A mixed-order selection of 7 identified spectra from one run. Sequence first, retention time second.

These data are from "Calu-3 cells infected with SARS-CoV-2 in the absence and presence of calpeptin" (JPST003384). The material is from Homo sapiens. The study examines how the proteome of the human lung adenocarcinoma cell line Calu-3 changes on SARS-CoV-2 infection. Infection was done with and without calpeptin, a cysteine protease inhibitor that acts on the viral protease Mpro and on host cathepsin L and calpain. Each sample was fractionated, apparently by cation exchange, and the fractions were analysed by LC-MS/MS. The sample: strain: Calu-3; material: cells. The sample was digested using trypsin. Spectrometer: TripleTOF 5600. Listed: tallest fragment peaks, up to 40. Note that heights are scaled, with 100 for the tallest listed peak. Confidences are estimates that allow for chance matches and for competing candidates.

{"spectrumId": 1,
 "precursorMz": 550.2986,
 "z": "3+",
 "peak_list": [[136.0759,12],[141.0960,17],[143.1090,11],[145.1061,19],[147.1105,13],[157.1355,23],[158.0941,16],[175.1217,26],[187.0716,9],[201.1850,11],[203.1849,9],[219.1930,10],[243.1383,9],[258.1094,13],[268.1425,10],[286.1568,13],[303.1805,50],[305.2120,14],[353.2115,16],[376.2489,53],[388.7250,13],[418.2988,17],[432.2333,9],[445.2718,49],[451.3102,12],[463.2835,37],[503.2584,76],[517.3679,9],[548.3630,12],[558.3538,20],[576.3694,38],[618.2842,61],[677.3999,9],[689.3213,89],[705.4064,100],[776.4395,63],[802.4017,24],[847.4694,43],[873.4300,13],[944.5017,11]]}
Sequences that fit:
- (itraq8)-ASLEAAIADAEQR: 99%
Peak labels: {"705.4064": "b4", "689.3213": "y6", "503.2584": "y4", "776.4395": "b5", "618.2842": "y5", "376.2489": "b1", "303.1805": "y2", "445.2718": "b2-H2O", "847.4694": "b6", "576.3694": "b3", "463.2835": "b2", "175.1217": "y1", "802.4017": "y7", "558.3538": "b3-H2O", "158.0941": "y1-NH3", "305.2120": "cleaved tag", "873.4300": "y8", "258.1094": "int EQ", "548.3630": "a3", "187.0716": "int AD"}
RT: 46.1 min

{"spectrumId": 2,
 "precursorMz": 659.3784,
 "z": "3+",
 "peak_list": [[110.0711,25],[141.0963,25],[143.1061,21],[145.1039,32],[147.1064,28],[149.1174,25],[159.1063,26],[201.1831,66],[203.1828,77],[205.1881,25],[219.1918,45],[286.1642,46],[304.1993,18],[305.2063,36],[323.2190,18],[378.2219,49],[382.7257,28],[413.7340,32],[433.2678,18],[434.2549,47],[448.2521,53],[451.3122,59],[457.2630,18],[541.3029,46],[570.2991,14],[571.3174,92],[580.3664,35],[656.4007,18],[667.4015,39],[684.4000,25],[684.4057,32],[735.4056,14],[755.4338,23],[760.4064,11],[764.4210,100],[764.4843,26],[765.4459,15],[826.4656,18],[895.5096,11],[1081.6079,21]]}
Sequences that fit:
- (itraq8)-EHIAASVSIPSEK(itraq8): 99%
Peak labels: {"571.3174": "b2", "451.3122": "y1", "448.2521": "b6-H2O²⁺", "378.2219": "b4²⁺", "434.2549": "b1", "541.3029": "b8-H2O²⁺", "286.1642": "b2²⁺", "667.4015": "y3", "580.3664": "y2", "413.7340": "b5²⁺", "382.7257": "y4²⁺", "684.4000": "b3", "110.0711": "immonium H", "755.4338": "b4", "1081.6079": "b8-H2O", "656.4007": "a3", "457.2630": "b6²⁺", "826.4656": "b5", "895.5096": "b6-H2O"}
RT: 35.4 min

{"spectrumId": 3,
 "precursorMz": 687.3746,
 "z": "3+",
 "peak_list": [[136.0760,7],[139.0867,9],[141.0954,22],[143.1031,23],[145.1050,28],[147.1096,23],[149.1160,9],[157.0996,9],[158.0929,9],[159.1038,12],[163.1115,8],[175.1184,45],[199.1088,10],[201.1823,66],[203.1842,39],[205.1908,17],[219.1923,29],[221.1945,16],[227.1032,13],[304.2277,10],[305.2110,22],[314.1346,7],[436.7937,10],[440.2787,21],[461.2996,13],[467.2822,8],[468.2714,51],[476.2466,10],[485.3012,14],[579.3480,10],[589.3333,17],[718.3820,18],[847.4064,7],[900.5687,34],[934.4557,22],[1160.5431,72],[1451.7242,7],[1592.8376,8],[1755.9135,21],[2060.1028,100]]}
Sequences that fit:
- (itraq8)-YK(itraq8)PESEELTAER: 99%
Peak labels: {"2060.1028": "precursor", "1160.5431": "y10", "468.2714": "b1", "175.1184": "y1", "900.5687": "b2", "934.4557": "y8", "305.2110": "cleaved tag", "440.2787": "a1", "718.3820": "y6", "589.3333": "y5", "476.2466": "y4", "158.0929": "y1-NH3", "1592.8376": "y11", "136.0760": "immonium Y", "314.1346": "int PES", "847.4064": "y7"}
RT: 31.5 min

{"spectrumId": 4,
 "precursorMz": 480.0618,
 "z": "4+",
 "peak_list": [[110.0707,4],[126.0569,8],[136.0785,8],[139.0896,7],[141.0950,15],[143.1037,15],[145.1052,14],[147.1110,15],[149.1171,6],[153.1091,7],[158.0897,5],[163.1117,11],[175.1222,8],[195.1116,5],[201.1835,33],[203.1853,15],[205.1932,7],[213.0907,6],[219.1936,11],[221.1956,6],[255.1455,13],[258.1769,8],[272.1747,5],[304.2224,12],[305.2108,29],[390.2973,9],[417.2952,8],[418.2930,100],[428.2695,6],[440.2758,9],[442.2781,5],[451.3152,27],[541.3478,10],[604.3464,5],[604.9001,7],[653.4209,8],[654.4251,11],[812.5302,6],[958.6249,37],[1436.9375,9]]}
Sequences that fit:
- (itraq8)-LPPPPDIK(itraq8)K(itraq8): 99%
Peak labels: {"418.2930": "b1", "305.2108": "cleaved tag", "451.3152": "y1", "390.2973": "a1", "653.4209": "y6²⁺", "604.9001": "y5²⁺"}
RT: 36.5 min

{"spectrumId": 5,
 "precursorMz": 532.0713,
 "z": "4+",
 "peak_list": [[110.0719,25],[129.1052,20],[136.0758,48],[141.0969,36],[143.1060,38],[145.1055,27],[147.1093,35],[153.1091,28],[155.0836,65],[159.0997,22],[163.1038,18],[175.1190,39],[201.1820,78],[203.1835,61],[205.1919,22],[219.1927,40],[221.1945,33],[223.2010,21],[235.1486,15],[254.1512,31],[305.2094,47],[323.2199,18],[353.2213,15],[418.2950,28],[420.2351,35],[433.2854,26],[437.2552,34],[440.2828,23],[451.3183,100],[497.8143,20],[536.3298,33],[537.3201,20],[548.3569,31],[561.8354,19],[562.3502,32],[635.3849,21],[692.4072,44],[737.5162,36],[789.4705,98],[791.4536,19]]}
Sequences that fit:
- (itraq8)-K(itraq8)QEQLTPGVVYVR: 99%
Peak labels: {"789.4705": "y7", "136.0758": "immonium Y", "692.4072": "y6", "175.1190": "y1", "737.5162": "b1", "437.2552": "y3", "536.3298": "y4", "254.1512": "int PGV", "433.2854": "b2²⁺", "635.3849": "y5", "497.8143": "b3²⁺", "561.8354": "b4²⁺", "353.2213": "int PGVV"}
RT: 35.6 min

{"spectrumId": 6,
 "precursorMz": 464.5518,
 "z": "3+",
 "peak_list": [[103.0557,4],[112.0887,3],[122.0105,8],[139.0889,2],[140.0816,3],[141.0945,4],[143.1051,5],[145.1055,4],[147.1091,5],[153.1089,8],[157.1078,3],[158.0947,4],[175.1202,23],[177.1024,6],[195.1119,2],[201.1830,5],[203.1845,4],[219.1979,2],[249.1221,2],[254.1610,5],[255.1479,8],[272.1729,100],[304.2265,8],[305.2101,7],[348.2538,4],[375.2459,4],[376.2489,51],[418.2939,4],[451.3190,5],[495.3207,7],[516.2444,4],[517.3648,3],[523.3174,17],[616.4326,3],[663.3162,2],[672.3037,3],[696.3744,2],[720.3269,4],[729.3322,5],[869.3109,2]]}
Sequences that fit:
- (itraq8)-AFC(mmts)GFEDPR: 99%
Peak labels: {"272.1729": "y2", "376.2489": "b1", "175.1202": "y1", "523.3174": "b2", "255.1479": "y2-NH3", "495.3207": "a2", "305.2101": "cleaved tag", "729.3322": "b4", "254.1610": "y2-H2O", "720.3269": "y6", "158.0947": "y1-NH3", "348.2538": "a1", "516.2444": "y4", "157.1078": "y1-H2O", "672.3037": "b3", "663.3162": "y5", "869.3109": "y7"}
RT: 45.2 min

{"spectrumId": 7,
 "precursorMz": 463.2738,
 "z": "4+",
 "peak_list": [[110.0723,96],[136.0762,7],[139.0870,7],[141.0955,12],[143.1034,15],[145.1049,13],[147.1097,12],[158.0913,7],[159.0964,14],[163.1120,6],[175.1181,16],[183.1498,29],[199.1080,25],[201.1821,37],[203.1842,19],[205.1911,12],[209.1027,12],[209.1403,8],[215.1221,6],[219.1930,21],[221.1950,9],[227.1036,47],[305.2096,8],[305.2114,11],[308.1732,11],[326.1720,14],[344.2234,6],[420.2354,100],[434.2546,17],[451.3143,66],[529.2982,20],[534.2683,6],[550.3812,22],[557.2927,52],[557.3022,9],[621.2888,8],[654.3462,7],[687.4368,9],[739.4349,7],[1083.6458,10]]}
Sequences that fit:
- (itraq8)-DHPLPEVAHVK(itraq8): 99%
Peak labels: {"420.2354": "b1", "110.0723": "immonium H", "451.3143": "y1", "557.2927": "b2", "550.3812": "y2", "529.2982": "a2", "209.1027": "int AH", "1083.6458": "y7", "687.4368": "y3", "305.2096": "cleaved tag", "654.3462": "b3", "344.2234": "y3²⁺"}
RT: 30.5 min